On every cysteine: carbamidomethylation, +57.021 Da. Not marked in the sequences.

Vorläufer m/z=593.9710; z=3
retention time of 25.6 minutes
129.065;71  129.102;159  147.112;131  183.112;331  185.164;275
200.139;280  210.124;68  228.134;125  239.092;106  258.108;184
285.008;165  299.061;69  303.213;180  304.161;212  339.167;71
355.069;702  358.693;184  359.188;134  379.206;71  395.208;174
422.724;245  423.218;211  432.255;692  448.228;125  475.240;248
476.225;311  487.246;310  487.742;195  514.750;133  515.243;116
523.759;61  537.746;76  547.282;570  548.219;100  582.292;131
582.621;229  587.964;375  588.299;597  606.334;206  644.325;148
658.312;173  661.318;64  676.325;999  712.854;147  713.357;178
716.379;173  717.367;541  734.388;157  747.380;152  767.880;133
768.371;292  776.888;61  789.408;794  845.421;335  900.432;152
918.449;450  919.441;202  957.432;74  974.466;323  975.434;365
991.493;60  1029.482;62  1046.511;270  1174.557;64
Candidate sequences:
* QVQHLQQELEDERK (99%)
Formula: C74H122N24O27; Error: +0.0 ppm; Share of listed intensity explained: 77%; Cleavages seen: 12 of 13; Order not shown by the fragments: Q1-V2
Assignments:
129.065;71(unknown)  129.102;159(y1-H2O)  147.112;131(y1)  183.112;331(unknown)  185.164;275(unknown)
200.139;280(a2)  210.124;68(b2-H2O)  228.134;125(b2)  239.092;106(unknown)  258.108;184(int QE)
285.008;165(unknown)  299.061;69(unknown)  303.213;180(y2)  304.161;212(unknown)  339.167;71(b3-NH3)
355.069;702(unknown)  358.693;184(b6-H2O^2)  359.188;134(b6-NH3^2)  379.206;71(int QHL)  395.208;174(y6^2)
422.724;245(b7-H2O^2)  423.218;211(b7-NH3^2)  432.255;692(y3)  448.228;125(unknown)  475.240;248(b4-H2O)
476.225;311(b4-NH3)  487.246;310(b8-H2O^2)  487.742;195(b8-NH3^2)  514.750;133(y8-H2O^2)  515.243;116(y8-NH3^2)
523.759;61(y8^2)  537.746;76(unknown)  547.282;570(y4)  548.219;100(unknown)  582.292;131(unknown)
582.621;229(unknown)  587.964;375(parent-H2O^3)  588.299;597(parent-NH3^3)  606.334;206(b5)  644.325;148(y10^2)
658.312;173(y5-H2O)  661.318;64(unknown)  676.325;999(y5)  712.854;147(y11^2)  713.357;178(y11^2 isotope)
716.379;173(b6-H2O)  717.367;541(b6-NH3)  734.388;157(b6)  747.380;152(unknown)  767.880;133(y12-H2O^2)
768.371;292(y12-NH3^2)  776.888;61(y12^2)  789.408;794(y6)  845.421;335(b7-NH3)  900.432;152(y7-H2O)
918.449;450(y7)  919.441;202(unknown)  957.432;74(unknown)  974.466;323(b8-NH3)  975.434;365(unknown)
991.493;60(b8)  1029.482;62(y8-NH3)  1046.511;270(y8)  1174.557;64(y9)

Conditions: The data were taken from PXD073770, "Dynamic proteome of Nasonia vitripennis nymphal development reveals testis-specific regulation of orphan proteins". The sample was obtained from Nasonia vitripennis. The proteins had been digested by trypsin. The peptides were measured on Q Exactive HF.